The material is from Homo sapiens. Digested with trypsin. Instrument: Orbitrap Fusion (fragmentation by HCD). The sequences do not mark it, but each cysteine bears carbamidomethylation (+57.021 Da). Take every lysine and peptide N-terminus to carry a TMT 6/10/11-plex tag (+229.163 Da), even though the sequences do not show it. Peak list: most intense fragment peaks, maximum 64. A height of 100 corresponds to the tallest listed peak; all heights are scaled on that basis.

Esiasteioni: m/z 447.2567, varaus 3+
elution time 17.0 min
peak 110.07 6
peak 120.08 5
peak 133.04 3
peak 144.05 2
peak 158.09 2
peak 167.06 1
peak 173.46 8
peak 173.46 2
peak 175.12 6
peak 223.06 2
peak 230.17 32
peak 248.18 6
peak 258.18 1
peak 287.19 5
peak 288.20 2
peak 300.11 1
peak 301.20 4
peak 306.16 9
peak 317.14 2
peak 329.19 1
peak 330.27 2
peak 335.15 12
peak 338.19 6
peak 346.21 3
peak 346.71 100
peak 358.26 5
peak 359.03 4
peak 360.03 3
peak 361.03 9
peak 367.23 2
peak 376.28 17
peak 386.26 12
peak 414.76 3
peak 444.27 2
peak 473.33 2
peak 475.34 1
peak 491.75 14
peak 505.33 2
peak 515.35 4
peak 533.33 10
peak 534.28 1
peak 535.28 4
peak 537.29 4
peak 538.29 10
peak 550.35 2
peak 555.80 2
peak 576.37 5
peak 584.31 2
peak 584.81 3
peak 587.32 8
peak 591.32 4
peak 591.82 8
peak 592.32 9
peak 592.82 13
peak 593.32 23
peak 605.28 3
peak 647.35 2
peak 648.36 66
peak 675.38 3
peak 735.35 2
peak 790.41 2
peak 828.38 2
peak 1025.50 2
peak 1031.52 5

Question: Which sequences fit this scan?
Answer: {"GVFDCRK": 0.90}

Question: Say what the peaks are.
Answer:
y1 +K: 376.28
y3++ +CR: 346.71
b1 +G: 287.19
b2 +V: 386.26
b3 +F: 533.33
b4 +D: 648.36
y2-NH3: 515.35
y2-NH3++: 258.18
y3-NH3: 675.38
y3-NH3++: 338.19
y4-NH3: 790.41
a2: 358.26
a3: 505.33
int(CR): 317.14
immonium F: 120.08
immonium C(cam): 133.04
intact tag: 230.17

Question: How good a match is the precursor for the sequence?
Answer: The m/z should be 447.2567 in theory, so the error is -0.1 ppm.

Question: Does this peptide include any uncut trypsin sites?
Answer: The missed-cleavage count is 1, with no cut after R6.

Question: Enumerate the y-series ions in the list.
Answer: y1 and y3.